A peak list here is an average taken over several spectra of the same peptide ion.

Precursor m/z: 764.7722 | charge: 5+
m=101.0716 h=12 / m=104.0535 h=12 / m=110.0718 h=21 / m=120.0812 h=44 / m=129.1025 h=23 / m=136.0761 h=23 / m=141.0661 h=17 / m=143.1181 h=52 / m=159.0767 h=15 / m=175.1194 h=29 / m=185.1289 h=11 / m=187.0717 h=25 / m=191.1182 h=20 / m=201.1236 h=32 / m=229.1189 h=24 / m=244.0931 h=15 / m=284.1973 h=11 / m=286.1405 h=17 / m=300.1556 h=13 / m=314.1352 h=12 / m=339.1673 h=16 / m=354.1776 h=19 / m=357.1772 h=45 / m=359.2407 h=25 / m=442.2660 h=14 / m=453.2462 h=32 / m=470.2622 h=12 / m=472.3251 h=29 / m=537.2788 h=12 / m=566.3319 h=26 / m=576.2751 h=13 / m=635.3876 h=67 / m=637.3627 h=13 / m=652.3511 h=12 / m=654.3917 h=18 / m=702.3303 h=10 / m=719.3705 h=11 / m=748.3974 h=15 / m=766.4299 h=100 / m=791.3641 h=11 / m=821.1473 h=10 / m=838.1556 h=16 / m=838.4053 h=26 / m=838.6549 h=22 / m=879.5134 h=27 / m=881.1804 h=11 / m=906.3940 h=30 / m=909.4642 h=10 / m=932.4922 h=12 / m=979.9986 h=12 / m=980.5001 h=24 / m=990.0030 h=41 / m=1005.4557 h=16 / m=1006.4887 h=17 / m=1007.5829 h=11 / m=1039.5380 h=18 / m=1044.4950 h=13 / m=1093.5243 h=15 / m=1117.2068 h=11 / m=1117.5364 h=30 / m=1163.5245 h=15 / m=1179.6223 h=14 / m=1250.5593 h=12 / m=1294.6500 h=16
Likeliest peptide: ADLGIAFDGDGDRVIMVDHEGN(+0.98)KVDGDQIMYIIAR
Est. probability: 0.90
Alternatives: -
Modified residues: deamidation on N22
Chemical formula: C164H259N45O56S2
From protein: Phosphoglucosamine mutase (glmM, P31120)
Position in protein: 234-268
Peak annotations:
mz,ion
766.43,y(6)
635.39,y(5)
357.18,b(4)
120.08,imm F
201.12,internal-DL-28
1117.54,y(30)^3+
175.12,y(1)
472.33,y(4)
879.51,y(7)
187.07,b(2)
359.24,y(3)
229.12,internal-DL
136.08,imm Y
110.07,imm H
1006.49,y(27)^3+
286.14,internal-DLG
1294.65,y(11)
339.17,b(4)-18
159.08,a(2)
244.09,internal-DQ
1179.62,y(10)
442.27,a(5)
300.16,b(3)
104.05,imm M
101.07,imm Q
470.26,b(5)
284.20,internal-LGI
185.13,internal-IA

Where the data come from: Source organism: Escherichia coli. Fragmentation was done with HCD.